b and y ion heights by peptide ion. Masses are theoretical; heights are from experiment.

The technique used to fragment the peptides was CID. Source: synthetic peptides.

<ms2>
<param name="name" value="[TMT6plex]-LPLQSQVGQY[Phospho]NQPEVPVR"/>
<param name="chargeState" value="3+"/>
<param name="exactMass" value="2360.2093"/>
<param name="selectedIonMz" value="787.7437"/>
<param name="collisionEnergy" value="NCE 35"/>
<m_z>343.2543 371.2401 440.3070 470.3085 553.3911 591.2712 599.3511 655.3005 681.4497 683.8112 696.4039 733.3454 768.4817 797.3747 824.4625 840.8907 896.5403 904.9200 938.5054 961.4620 995.6087 1009.9884 1052.6301 1180.6887 1181.5350 1366.6151 1423.7184 1665.8199</m_z>
<i>15 82 3 13 10 7 3 8 15 38 100 23 15 3 16 7 20 2 15 3 62 7 7 5 11 5 2 16</i>
<ann>"b1" "y3" "b2" "y4" "b3" "y9²⁺" "y5" "y10²⁺" "b4" "y11²⁺" "y6" "y12²⁺" "b5" "y13²⁺" "y7" "y14²⁺" "b6" "y15²⁺" "y8" "y16²⁺" "b7" "y17²⁺" "b8" "b9" "y9" "y11" "b10" "b12"</ann>
</ms2>

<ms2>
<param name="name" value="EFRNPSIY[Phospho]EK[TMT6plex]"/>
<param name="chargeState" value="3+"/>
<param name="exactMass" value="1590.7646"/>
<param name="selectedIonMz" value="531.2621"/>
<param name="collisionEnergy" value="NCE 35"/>
<m_z>217.1133 253.1628 274.1348 277.1183 322.6612 366.1772 374.6776 376.2757 422.7192 431.2197 433.2194 474.7357 505.3183 523.2621 544.2341 547.2623 580.2835 608.7554 644.3151 658.3341 731.3471 731.8683 748.3480 844.4312 861.4321</m_z>
<i>2 2 2 1 7 19 46 100 19 58 11 11 55 38 11 7 7 10 4 17 17 8 95 12 6</i>
<ann>"b3²⁺" "y2²⁺" "b4²⁺" "b2" "b5²⁺" "b6²⁺" "y3²⁺" "y1" "b7²⁺" "y4²⁺" "b3" "y5²⁺" "y2" "y6²⁺" "b8²⁺" "b4" "y7²⁺" "b9²⁺" "b5" "y8²⁺" "b6" "y9²⁺" "y3" "b7" "y4"</ann>
</ms2>

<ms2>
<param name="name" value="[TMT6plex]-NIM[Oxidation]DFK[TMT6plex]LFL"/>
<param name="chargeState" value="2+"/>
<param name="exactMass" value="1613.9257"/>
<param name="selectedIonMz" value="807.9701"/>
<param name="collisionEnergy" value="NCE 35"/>
<m_z>457.2972 612.3466 668.8886 719.3596 742.4228 896.5807</m_z>
<i>17 17 50 67 67 100</i>
<ann>"b2" "b6²⁺" "b7²⁺" "b4" "b8²⁺" "y5"</ann>
</ms2>

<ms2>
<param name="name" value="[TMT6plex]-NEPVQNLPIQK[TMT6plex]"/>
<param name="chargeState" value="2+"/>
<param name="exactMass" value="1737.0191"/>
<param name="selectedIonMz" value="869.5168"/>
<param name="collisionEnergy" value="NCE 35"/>
<m_z>344.2131 376.2757 473.2557 504.3343 535.3320 570.3085 617.4184 633.3926 669.3769 697.9139 714.4711 797.4355 827.5552 911.4784 941.5981 1024.5625 1069.6567 1121.6152 1168.7251 1234.6993 1265.7778 1362.7579 1394.8204</m_z>
<i>13 14 45 17 1 6 3 1 14 2 100 18 17 31 18 53 11 2 3 11 55 9 4</i>
<ann>"b1" "y1" "b2" "y2" "y7²⁺" "b3" "y3" "y9²⁺" "b4" "y10²⁺" "y4" "b5" "y5" "b6" "y6" "b7" "y7" "b8" "y8" "b9" "y9" "b10" "y10"</ann>
</ms2>

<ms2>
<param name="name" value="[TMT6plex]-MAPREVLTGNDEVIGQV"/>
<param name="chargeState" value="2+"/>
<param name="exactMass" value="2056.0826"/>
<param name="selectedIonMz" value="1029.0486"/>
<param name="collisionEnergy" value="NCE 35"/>
<m_z>361.2107 416.2504 432.2478 564.3259 592.8366 644.3614 649.8580 685.4017 707.3715 759.3883 771.8928 813.4283 814.4443 821.4270 848.9468 873.4312 877.9691 906.4798 913.5127 930.4527 970.5091 1127.6444 1184.6659 1298.7089 1413.7357 1542.7783 1625.8494 1641.8468 1696.8865 1754.9308 1811.9523</m_z>
<i>3 3 4 1 1 2 3 2 49 1 62 5 7 78 1 1 80 28 11 4 100 6 3 2 13 5 6 11 4 6 3</i>
<ann>"b1" "y4" "b2" "b8²⁺" "b9²⁺" "y6" "b10²⁺" "b4" "b11²⁺" "y7" "b12²⁺" "y15²⁺" "b5" "b13²⁺" "y16²⁺" "y8" "b14²⁺" "b15²⁺" "b6" "y9" "b16²⁺" "b8" "b9" "b10" "b11" "b12" "y15" "b13" "y16" "b14" "b15"</ann>
</ms2>

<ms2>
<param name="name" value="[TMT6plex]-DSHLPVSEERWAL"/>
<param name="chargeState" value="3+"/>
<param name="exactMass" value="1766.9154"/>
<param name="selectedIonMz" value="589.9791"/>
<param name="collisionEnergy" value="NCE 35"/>
<m_z>285.1477 337.6847 341.6897 345.1971 390.2161 432.2292 439.7503 483.2663 495.2562 543.7825 545.3195 547.7876 569.2881 600.3246 612.3089 674.3621 682.3721 690.3595 712.3701 779.4249 783.3991 803.4046 818.9177 890.4366 989.5051 1086.5579</m_z>
<i>17 1 25 8 7 3 15 3 1 92 2 8 51 6 4 9 100 6 6 1 8 7 17 37 6 33</i>
<ann>"b3²⁺" "y5²⁺" "b4²⁺" "b1" "b5²⁺" "b2" "b6²⁺" "b7²⁺" "y8²⁺" "y9²⁺" "y4" "b8²⁺" "b3" "y10²⁺" "b9²⁺" "y5" "b4" "b10²⁺" "y12²⁺" "b5" "b11²⁺" "y6" "b12²⁺" "y7" "y8" "y9"</ann>
</ms2>

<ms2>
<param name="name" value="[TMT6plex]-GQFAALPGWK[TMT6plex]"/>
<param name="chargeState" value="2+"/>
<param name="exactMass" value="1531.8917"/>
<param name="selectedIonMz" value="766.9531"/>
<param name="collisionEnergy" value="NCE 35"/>
<m_z>287.1917 376.2757 415.2502 562.3187 619.3765 633.3558 704.3929 716.4293 817.4769 829.5134 900.5505 971.5512 1118.6560 1157.6305 1246.7146</m_z>
<i>2 10 8 15 5 17 44 100 69 16 12 12 7 4 1</i>
<ann>"b1" "y1" "b2" "b3" "y3" "b4" "b5" "y4" "b6" "y5" "y6" "b8" "y8" "b9" "y9"</ann>
</ms2>

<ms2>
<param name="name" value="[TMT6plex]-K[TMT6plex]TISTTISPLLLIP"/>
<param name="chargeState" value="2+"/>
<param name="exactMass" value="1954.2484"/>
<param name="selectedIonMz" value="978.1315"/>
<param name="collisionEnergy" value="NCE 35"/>
<m_z>602.3893 807.5157 864.0578 888.5919 920.5998 989.6395 1090.6873 1203.7712 1290.8033 1500.9402 1614.0242 1727.1083</m_z>
<i>6 86 82 2 100 4 6 35 51 4 2 4</i>
<ann>"b7²⁺" "b11²⁺" "b12²⁺" "b4" "b13²⁺" "b5" "b6" "b7" "b8" "b10" "b11" "b12"</ann>
</ms2>

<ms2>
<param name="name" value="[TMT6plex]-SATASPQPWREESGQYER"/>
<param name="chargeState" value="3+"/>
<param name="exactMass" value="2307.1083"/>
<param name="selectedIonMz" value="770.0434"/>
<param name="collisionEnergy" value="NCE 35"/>
<m_z>304.1616 317.2022 388.2393 467.2249 489.2870 560.3242 577.2653 595.2834 647.3562 652.3049 656.3540 670.3049 718.8313 720.8753 739.3369 744.4089 785.3966 828.9126 831.3870 857.4233 868.3795 872.4675 874.9030 910.4215 921.4526 960.9454 996.4639 997.4221 1002.9843 1067.5056 1155.5996</m_z>
<i>2 8 8 3 15 25 3 3 63 10 15 3 18 13 50 5 40 7 22 8 17 42 10 18 67 28 37 30 32 100 3</i>
<ann>"y2" "b1" "b2" "y3" "b3" "b4" "y9²⁺" "y4" "b5" "y5" "b10²⁺" "y10²⁺" "y11²⁺" "b11²⁺" "y6" "b6" "b12²⁺" "b13²⁺" "y13²⁺" "b14²⁺" "y7" "b7" "y14²⁺" "y15²⁺" "b15²⁺" "y16²⁺" "y17²⁺" "y8" "b16²⁺" "b17²⁺" "b9"</ann>
</ms2>

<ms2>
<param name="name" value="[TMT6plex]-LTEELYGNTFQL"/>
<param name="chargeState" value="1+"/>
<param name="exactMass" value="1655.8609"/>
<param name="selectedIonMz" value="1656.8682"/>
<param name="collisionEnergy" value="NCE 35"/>
<m_z>573.3445 702.3871 815.4712 842.4043 955.4883 978.5345 1035.5560 1149.5989 1250.6466 1314.6212 1397.7150 1525.7736</m_z>
<i>13 47 57 2 2 75 29 57 43 1 41 100</i>
<ann>"b3" "b4" "b5" "y7" "y8" "b6" "b7" "b8" "b9" "y11" "b10" "b11"</ann>
</ms2>

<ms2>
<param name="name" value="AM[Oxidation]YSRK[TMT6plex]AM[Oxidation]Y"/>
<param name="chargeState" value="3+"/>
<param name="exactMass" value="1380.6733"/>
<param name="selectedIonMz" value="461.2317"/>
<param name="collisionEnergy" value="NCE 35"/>
<m_z>182.0812 219.0798 313.1418 329.1166 382.1431 400.1537 491.7707 500.7760 527.2892 582.3077 600.8069 655.8254 757.4116</m_z>
<i>6 11 2 3 3 2 9 14 15 100 41 10 1</i>
<ann>"y1" "b2" "b5²⁺" "y2" "b3" "y3" "b6²⁺" "y6²⁺" "b7²⁺" "y7²⁺" "b8²⁺" "y8²⁺" "y4"</ann>
</ms2>

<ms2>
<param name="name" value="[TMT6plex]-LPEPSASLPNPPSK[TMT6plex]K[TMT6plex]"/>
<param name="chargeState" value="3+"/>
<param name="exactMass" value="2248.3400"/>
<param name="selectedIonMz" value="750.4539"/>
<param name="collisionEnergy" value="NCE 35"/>
<m_z>343.2543 376.2757 440.3070 459.3128 507.8392 564.8607 569.3496 613.3871 666.4024 669.9291 713.4451 733.5336 820.5657 824.4716 841.0061 911.5035 917.6184 937.5430 954.0538 1014.6712 1024.5876 1128.7141 1225.7668 1235.6833</m_z>
<i>23 12 2 4 85 2 21 83 2 6 8 6 2 13 33 13 12 17 100 31 33 4 21 17</i>
<ann>"b1" "y1" "b2" "y4²⁺" "y5²⁺" "y6²⁺" "b3" "y7²⁺" "b4" "y8²⁺" "y9²⁺" "y2" "y3" "b6" "y12²⁺" "b7" "y4" "b14²⁺" "y14²⁺" "y5" "b8" "y6" "y7" "b10"</ann>
</ms2>